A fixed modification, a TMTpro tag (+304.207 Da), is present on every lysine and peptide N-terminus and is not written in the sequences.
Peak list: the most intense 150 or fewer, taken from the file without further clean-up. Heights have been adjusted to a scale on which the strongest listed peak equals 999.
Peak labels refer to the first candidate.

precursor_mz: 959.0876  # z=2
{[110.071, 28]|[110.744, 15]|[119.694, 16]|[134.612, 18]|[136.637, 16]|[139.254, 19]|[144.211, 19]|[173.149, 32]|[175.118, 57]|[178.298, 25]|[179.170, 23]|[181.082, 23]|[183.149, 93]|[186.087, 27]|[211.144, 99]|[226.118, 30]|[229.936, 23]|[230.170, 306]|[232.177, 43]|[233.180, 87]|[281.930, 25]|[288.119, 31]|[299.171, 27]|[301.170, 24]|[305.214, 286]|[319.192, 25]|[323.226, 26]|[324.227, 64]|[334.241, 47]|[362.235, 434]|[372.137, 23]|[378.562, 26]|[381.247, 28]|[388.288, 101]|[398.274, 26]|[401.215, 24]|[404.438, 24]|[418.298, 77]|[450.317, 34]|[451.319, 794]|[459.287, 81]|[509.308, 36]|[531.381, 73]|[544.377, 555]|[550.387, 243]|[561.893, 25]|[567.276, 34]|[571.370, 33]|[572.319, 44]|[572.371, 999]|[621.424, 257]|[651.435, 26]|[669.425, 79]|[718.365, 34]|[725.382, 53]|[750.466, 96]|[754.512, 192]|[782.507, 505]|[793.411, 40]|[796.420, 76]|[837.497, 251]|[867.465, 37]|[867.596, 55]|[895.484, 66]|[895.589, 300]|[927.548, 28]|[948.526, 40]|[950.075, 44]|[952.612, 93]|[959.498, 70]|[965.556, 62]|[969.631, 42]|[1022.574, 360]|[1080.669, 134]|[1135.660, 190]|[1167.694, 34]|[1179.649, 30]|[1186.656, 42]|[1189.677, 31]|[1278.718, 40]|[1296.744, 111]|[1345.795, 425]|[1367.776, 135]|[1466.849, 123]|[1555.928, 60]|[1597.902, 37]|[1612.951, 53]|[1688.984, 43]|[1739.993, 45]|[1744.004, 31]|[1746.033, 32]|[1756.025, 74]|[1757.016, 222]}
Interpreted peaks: int PL-CO at 183.149; int GQ at 186.087; int PL at 211.144; int SEA at 288.119; int LGQ at 299.171; cleaved tag at 305.214; int LPL at 324.227; a1 at 334.241; b1 at 362.235; int PLLG at 381.247; y1 at 451.319; b2 at 459.287; int PLLGQ at 509.308; a3 at 544.377; y2 at 550.387; b3 at 572.371; y3 at 621.424; b4 at 669.425; y4 at 750.466; a5 at 754.512; b5 at 782.507; y5 at 837.497; a6 at 867.596; b6 at 895.589; y6-NH3 at 948.526; precursor-H2O^2 at 950.075; b7 at 952.612; y6 at 965.556; y7 at 1022.574; b8 at 1080.669; y8 at 1135.660; b9 at 1167.694; b10 at 1296.744; y10 at 1345.795; b11 at 1367.776; b12 at 1466.849; y12 at 1555.928
Hits:
1. GPLPLLGQSEAVK	99%
Modified residues: only the fixed ones; Formula: C75[13C]14H151N17[15N]4O24; Calculated mass: 1916.1592 Da; Bonds covered: 12 of 12; Residues the ladder does not order: none

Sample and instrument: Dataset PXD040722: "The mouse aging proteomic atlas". The sample was prepared from Mus musculus. Sample details: strain: C57BL/6J; genotype: wild type; mixed in run: ages 6, 15, 24 and 30 months. The digesting enzyme was trypsin. The mass spectrometer used for acquisition was Orbitrap Fusion Lumos.